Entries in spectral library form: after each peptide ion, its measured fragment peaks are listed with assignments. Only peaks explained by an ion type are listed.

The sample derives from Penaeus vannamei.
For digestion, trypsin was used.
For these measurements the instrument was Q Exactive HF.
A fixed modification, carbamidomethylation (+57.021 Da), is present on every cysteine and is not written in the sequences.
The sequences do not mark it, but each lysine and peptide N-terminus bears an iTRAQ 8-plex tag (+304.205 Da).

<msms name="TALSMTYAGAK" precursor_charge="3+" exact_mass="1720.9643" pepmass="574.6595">
<mz_values>104.05 136.08 451.31 477.29 522.35 579.37 590.37 650.41 659.40 677.41 808.45 891.49 909.49</mz_values>
<intensity_values>16 100 92 11 11 34 21 17 14 18 11 22 11</intensity_values>
<ann>"immonium M" "immonium Y" "y1" "b2" "y2" "y3" "b3" "y4" "b4-18" "b4" "b5" "b6-18" "b6"</ann>
</msms>
Estimated confidence: secure